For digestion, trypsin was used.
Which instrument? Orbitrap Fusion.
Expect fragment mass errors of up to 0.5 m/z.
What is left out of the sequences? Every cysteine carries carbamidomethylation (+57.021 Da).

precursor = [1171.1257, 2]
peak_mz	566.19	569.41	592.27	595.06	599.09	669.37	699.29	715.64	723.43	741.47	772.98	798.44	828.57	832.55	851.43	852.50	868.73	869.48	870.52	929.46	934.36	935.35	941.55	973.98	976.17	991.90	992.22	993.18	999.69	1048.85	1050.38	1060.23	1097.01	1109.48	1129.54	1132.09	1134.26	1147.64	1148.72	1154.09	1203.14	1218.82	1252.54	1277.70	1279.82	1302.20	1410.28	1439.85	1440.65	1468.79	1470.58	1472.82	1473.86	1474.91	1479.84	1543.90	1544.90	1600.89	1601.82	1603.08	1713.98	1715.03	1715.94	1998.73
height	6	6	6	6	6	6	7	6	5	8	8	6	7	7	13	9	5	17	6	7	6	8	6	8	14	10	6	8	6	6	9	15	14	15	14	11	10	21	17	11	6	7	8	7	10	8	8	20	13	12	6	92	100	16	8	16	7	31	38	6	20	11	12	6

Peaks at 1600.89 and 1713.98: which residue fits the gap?
The gap comes to 113.09. The residue that fits is leucine or isoleucine (L/I), residue mass 113.08.

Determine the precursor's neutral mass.
It is 2340.237 Da, since (m/z − 1.00728) × 2 gives that value.

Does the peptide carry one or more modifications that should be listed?
Nope.

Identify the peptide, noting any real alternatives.
  AVADASILGAPVESMTLNQQVVK	high

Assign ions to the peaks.
ion	m/z
y13+i	1473.86
y13	1472.82
y15+i	1601.82
y15	1600.89
y10	1147.64
y16	1713.98
y10+i	1148.72
b10	869.48
y14	1543.90
b10-18	851.43
y16+i	1715.03
b10-18+i	852.50
y19(2+)	993.18
b8	741.47
y7	828.57
y8	929.46
y14+i	1544.90
b10+i	870.52
y6	715.64
b9	798.44
b8-18	723.43

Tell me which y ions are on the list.
y6, y7, y8, y10, y13, y14, y15, y16 and y19.

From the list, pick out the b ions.
b8, b9 and b10.

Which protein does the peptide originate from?
GDSL esterase/lipase ESM1 (ESM1, Q9LJG3), residues 115 to 137; number of other genes with the same peptide: 3.